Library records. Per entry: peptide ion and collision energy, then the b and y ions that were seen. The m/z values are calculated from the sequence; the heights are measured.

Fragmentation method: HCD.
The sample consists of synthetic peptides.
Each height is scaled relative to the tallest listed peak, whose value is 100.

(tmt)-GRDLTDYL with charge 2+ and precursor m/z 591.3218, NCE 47
132.10	18 <y1>
287.19	13 <b1>
295.17	11 <y2>
336.21	8 <b4(2+)>
386.73	21 <b5(2+)>
443.29	11 <b2>
444.24	100 <b6(2+)>
525.77	3 <b7(2+)>
558.32	13 <b3>
772.45	5 <b5>
887.48	13 <b6>

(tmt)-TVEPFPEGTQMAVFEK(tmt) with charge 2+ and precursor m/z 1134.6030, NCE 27
331.22	26 <b1>
376.28	30 <y1>
430.29	32 <b2>
505.32	17 <y2>
559.33	100 <b3>
652.39	34 <y3>
656.38	11 <b4>
733.38	11 <y11(2+)>
751.46	17 <y4>
803.45	47 <b5>
822.49	15 <y5>
855.44	9 <y13(2+)>
953.53	11 <y6>
1029.55	11 <b7>
1081.59	9 <y7>
1086.57	4 <b8>
1182.64	6 <y8>
1187.61	4 <b9>
1239.66	17 <y9>
1315.67	6 <b10>
1368.70	2 <y10>
1446.71	4 <b11>
1465.76	38 <y11>
1517.75	6 <b12>
1612.82	4 <y12>
1616.82	6 <b13>
1709.88	30 <y13>
1763.89	2 <b14>
1838.92	4 <y14>
1892.93	2 <b15>

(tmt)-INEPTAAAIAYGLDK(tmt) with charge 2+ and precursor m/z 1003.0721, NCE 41
343.25	55 <b1>
376.28	100 <y1>
457.30	52 <b2>
491.30	18 <y2>
586.34	47 <b3>
604.39	6 <y3>
661.41	19 <y4>
683.39	6 <b4>
784.44	9 <b5>
824.47	13 <y5>
855.48	13 <b6>
895.51	13 <y6>
926.51	15 <b7>
997.55	16 <b8>
1008.59	4 <y7>
1079.63	4 <y8>
1110.64	5 <b9>
1150.67	2 <y9>
1181.67	2 <b10>
1221.70	2 <y10>
1419.80	1 <y12>